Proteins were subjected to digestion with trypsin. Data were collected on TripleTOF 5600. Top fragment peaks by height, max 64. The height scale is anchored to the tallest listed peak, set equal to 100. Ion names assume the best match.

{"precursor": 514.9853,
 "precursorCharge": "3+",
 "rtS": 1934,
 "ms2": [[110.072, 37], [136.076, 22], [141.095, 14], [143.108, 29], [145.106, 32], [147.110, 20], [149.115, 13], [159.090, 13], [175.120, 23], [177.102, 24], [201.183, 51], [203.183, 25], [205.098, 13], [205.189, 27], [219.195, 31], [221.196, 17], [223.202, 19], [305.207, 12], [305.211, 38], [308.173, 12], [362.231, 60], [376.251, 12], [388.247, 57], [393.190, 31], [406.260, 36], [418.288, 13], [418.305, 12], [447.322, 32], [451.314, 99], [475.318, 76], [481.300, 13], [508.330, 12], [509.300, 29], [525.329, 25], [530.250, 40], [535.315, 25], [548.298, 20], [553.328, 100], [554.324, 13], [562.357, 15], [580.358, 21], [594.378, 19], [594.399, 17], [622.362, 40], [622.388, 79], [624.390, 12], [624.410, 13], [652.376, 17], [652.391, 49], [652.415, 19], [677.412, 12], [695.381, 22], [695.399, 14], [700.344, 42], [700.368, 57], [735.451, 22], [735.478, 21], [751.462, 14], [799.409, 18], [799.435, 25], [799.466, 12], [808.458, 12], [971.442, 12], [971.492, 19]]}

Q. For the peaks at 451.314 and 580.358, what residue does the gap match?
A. Observed 129.044, residue mass 129.043, matched to glutamate (E).

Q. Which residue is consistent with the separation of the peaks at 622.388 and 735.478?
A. The spacing of 113.090 matches leucine or isoleucine (L/I), whose residue mass is 113.084.

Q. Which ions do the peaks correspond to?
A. [(451.314, "y1 +K[iTRAQ8plex]"), (580.358, "y2 +E"), (695.381, "y3 +D"), (808.458, "y4 +I"), (362.231, "b1 +[iTRAQ8plex]-G"), (475.318, "b2 +L"), (622.388, "b3 +F"), (735.478, "b4 +I"), (562.357, "y2-H2O"), (447.322, "a2"), (594.399, "a3"), (509.300, "prec-NH3+++"), (305.211, "whole tag")]

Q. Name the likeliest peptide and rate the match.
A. [iTRAQ8plex]-GLFIIDEK[iTRAQ8plex] (confident)

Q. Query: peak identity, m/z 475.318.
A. The signal at m/z 475.318 corresponds to b2, namely the first 2 residues (GL), charge 1+.

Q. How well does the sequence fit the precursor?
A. From the calculated m/z, 514.9832, an error of +4.0 ppm follows.

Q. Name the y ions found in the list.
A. y1, y2, y3 and y4.